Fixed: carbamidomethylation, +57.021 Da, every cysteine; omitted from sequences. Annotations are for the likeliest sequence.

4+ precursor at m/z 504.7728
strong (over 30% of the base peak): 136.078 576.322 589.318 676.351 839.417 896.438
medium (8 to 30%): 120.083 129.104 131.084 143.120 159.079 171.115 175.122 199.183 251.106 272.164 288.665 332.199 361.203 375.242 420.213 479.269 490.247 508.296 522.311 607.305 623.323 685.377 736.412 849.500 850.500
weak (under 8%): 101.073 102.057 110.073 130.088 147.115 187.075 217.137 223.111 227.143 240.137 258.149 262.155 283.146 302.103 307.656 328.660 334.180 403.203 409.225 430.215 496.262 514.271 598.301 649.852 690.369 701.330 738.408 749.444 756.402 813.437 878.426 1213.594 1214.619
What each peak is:
y1: 147.12
y3: 332.20
y4: 479.27
y4^2+: 240.14
y5: 576.32
y5^2+: 288.67
y6: 690.37
b2: 258.15
b6: 749.44
b8^2+: 514.27
b10: 1213.59
b10^2+: 607.31
y1-H2O: 129.10
y1-NH3: 130.09
b10-H2O^2+: 598.30
a1: 102.06
internal DEG: 302.10
internal PFGQ: 430.22
Q immonium: 101.07
H immonium: 110.07
F immonium: 120.08
Y immonium: 136.08
Call: EKLQHLYDEGINPFGQK
Chance of being right: 90%
Mods: none
Chemical formula: C91H138N24O28
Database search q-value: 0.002
Likely also present: LGYSVEWR/2 at m/z 505.27, with b2 171.12, y1 175.12, b3 334.18, y2 361.20, y3 490.25, y4 589.32, y5 676.35, y6 839.42, y7 896.44

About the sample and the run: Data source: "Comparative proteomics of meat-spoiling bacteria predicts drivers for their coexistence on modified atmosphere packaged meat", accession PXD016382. Conditions of this sample: material: bacterial cells; medium: meat simulation medium; time: exponential growth phase. Proteins were cut into peptides with trypsin. Spectra were acquired by HCD fragmentation; the instrument was Q Exactive HF-X.